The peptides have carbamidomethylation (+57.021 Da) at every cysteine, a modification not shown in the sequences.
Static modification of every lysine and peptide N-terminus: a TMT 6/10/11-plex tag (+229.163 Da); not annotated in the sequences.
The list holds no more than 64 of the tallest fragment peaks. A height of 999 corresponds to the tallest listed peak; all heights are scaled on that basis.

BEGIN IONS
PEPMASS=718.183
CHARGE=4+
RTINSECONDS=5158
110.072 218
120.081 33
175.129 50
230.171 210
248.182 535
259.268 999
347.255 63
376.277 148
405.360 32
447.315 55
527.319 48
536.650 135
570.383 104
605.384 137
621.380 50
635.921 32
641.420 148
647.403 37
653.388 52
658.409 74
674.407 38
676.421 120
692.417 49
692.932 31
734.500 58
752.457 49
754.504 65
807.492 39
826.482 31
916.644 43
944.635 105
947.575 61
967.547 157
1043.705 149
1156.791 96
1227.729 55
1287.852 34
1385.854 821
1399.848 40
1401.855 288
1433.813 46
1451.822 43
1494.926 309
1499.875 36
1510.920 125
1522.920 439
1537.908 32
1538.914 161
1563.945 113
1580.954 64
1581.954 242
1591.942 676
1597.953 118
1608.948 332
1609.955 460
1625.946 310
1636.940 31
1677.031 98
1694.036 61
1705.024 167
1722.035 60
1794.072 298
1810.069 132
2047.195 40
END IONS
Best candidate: KFPLVLGGDH[Oxidation]SIAIGTLAGTAK, moderate
Annotation: 110.072: immonium H; 120.081: immonium F; 230.171: cleaved tag; 376.277: y1; 447.315: y2; 570.383: b6-17^2+; 605.384: y4; 635.921: b8^2+; 658.409: y5-18; 676.421: y5; 734.500: b2; 916.644: a4; 944.635: b4; 947.575: y8; 1043.705: b5; 1156.791: b6; 1385.854: b9; 1510.920: a10; 1538.914: b10; 1597.953: a11; 1625.946: b11; 1810.069: b13

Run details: Source species: Bacillus subtilis PY79. Protein digestion was performed with trypsin. Instrument of acquisition: Orbitrap Fusion.